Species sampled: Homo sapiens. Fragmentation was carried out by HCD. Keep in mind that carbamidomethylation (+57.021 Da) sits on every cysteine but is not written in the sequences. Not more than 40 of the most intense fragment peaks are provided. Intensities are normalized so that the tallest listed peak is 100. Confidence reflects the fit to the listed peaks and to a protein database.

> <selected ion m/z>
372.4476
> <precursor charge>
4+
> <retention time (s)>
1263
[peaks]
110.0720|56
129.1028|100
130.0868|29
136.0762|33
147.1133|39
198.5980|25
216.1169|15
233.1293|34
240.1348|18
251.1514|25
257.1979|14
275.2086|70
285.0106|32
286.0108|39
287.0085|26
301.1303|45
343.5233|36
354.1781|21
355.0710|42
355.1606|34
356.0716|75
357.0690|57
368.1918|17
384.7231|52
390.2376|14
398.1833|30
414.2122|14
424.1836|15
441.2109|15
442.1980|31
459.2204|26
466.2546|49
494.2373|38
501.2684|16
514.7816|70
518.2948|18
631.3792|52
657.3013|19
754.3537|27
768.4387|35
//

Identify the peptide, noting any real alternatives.
KQDSPYHLQDKK [0.99]

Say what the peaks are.
imm(H) (110.0720) | y1-H2O (129.1028) | y1-NH3 (130.0868) | imm(Y) (136.0762) | y1 (147.1133) | b2-NH3 (240.1348) | int. HL (251.1514) | y2-H2O (257.1979) | y2 (275.2086) | int. YH (301.1303) | y8+++ (343.5233) | b3-H2O (354.1781) | b3-NH3 (355.1606) | parent-NH3++++ (368.1918) | y6++ (384.7231) | y3 (390.2376) | int. PYH (398.1833) | int. YHL (414.2122) | b4-H2O (441.2109) | b4-NH3 (442.1980) | b4 (459.2204) | y7++ (466.2546) | int. HLQD (494.2373) | y4-NH3 (501.2684) | y8++ (514.7816) | y4 (518.2948) | y5 (631.3792) | int. PYHLQD (754.3537) | y6 (768.4387)

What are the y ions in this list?
y1, y2, y3, y4, y5, y6, y7 and y8.

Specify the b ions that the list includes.
b4.